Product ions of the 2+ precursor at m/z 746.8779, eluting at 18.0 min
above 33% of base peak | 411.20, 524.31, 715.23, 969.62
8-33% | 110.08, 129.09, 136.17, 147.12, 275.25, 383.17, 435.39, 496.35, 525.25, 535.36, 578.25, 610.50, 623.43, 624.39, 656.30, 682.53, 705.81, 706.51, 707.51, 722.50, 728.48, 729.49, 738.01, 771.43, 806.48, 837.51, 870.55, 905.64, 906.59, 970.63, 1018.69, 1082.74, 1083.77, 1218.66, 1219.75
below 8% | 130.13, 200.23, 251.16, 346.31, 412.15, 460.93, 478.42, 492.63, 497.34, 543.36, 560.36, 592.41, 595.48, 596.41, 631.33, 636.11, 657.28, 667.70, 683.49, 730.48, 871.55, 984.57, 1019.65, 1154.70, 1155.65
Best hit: GTDHIVVDM(ox)YAKK, high
PTMs: oxidation on M9
Monoisotopic mass: 1491.7392 Da
Error: +1.4 ppm
Bond coverage: 10 of 12
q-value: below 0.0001
Source protein: NADH-ubiquinone reductase complex 1 MLRQ subunit (TGME49_306670, A0A125YY21)
Location: 57-69
Precursor neutral mass: 1491.741 Da
Stretches of unproven order: G1-D3
Interpreted peaks: 110.08 = imm. H, 129.09 = y(1)-H2O, 136.17 = imm. Y, 147.12 = y(1), 275.25 = y(2), 346.31 = y(3), 411.20 = b(4), 412.15 = b(4) 13C, 496.35 = a(5), 524.31 = b(5), 525.25 = b(5) 13C, 595.48 = a(6), 610.50 = y(10)++, 623.43 = b(6), 624.39 = b(6) 13C, 656.30 = y(5), 657.28 = y(5) 13C, 722.50 = b(7), 738.01 = p-H2O++, 771.43 = y(6), 837.51 = b(8), 870.55 = y(7), 871.55 = y(7) 13C, 969.62 = y(8), 970.63 = y(8) 13C, 984.57 = b(9), 1082.74 = y(9), 1083.77 = y(9) 13C, 1218.66 = b(11), 1219.75 = y(10)

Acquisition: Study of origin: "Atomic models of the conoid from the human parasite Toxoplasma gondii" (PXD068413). The biological source of the sample is Toxoplasma gondii. Digestion enzyme: trypsin. The instrument was Orbitrap Eclipse. MS2 resolution: low (0.5 m/z tolerance).